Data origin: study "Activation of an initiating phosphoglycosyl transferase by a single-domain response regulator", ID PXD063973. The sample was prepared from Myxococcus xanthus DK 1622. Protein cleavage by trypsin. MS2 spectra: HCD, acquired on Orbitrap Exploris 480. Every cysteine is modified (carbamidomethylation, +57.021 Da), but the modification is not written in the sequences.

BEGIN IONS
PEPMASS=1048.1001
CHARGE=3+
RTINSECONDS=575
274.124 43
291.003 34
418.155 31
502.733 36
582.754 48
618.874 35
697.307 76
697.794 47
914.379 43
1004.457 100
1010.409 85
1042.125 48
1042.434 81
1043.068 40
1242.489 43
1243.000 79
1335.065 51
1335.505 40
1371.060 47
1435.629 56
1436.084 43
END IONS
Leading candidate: ICEAGKCAEAQCQQDTQCPGGGKCESGR, 60% / none of these, 40%
What each peak is:
1004.457,y10
1010.409,y27+++
1042.434,parent-NH3+++
1243.000,y22++ isotope
697.307,y13++
1335.065,y24++
1042.125,parent-H2O+++
582.754,y11++
274.124,b2
1242.489,y22++
502.733,y10++